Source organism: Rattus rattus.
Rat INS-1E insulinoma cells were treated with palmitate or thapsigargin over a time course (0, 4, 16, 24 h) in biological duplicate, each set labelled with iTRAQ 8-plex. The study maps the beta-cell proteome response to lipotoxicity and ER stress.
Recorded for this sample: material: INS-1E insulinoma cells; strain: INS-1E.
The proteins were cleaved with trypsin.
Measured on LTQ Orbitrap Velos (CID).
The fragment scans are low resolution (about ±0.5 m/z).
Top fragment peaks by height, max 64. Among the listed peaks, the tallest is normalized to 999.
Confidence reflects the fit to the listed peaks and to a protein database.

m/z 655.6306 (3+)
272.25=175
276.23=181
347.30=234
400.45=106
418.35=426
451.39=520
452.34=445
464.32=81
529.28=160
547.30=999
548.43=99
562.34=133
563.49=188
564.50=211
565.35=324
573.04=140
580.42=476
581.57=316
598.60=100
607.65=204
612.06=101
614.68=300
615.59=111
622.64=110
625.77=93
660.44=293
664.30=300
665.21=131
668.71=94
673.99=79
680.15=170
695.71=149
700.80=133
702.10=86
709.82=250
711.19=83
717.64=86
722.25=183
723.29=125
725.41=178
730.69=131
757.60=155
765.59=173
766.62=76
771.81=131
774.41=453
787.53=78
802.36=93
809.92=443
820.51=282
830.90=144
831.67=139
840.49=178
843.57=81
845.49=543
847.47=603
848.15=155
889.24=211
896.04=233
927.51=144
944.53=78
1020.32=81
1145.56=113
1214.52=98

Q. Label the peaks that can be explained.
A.
- 276.23: y2 +TR
- 347.30: y3 +A
- 418.35: y4 +A
- 547.30: y5 +E
- 660.44: y6 +I
- 820.51: y7 +C[+57.0215]
- 563.49: y9++ +SW[+31.9898]
- 757.60: y12++ +LC[+57.0215]D
- 565.35: b2 +[+304.2054]-M[+15.9949]L
- 725.41: b3 +C[+57.0215]
- 840.49: b4 +D
- 927.51: b5 +S
- 1145.56: b6 +W[+31.9898]
- 709.82: b8++ +C[+57.0215]I
- 774.41: b9++ +E
- 809.92: b10++ +A
- 845.49: b11++ +A
- 896.04: b12++ +T
- 564.50: b6-H2O++
- 765.59: b9-H2O++
- 700.80: y11++ or b8-H2O++
- 548.43: y5 13C

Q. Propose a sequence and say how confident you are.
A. [+304.2054]-M[+15.9949]LC[+57.0215]DSW[+31.9898]C[+57.0215]IEAATR
ID confidence: strong, 90%

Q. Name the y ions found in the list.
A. y2, y3, y4, y5, y6, y7, y9 and y12.